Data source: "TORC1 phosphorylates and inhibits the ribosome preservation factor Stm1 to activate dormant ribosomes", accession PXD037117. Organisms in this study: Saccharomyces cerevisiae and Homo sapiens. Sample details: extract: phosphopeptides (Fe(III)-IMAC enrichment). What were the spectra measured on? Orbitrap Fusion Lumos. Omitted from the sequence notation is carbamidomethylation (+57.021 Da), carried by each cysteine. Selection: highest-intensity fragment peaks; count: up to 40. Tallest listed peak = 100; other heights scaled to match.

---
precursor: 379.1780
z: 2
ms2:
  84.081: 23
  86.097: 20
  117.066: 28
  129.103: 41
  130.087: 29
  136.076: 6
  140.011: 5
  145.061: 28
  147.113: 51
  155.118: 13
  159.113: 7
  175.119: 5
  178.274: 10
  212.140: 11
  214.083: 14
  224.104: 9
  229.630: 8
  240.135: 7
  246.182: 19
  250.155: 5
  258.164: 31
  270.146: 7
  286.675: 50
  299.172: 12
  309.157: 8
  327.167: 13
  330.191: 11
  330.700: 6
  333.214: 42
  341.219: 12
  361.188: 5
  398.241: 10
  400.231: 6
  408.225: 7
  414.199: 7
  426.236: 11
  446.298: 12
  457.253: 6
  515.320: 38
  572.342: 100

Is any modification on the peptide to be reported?
Yes, the peptide has phosphorylation on S3.

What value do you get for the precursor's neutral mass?
First m/z − 1.00728, then × 2: 756.341 Da.

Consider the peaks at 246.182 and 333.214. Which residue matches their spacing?
It works out to 87.032, which fits serine (S) (residue mass 87.032).

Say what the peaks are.
m/z 147.113: y1 +K
m/z 246.182: y2 +V
m/z 333.214: y3 +S
m/z 446.298: y4 +I
m/z 145.061: b2 +SG
m/z 129.103: y1-H2O
m/z 130.087: y1-NH3
m/z 515.320: y5-H3PO4
m/z 258.164: y5-H3PO4++
m/z 572.342: y6-H3PO4
m/z 286.675: y6-H3PO4++
m/z 214.083: b3-H3PO4
m/z 327.167: b4-H3PO4
m/z 414.199: b5-H3PO4
m/z 117.066: a2
m/z 330.191: precursor-H3PO4++
m/z 84.081: imm K-NH3
m/z 86.097: imm L/I

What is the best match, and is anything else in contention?
SGS[Phospho]ISVK
How sure: 99%

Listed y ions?
y1, y2, y3 and y4.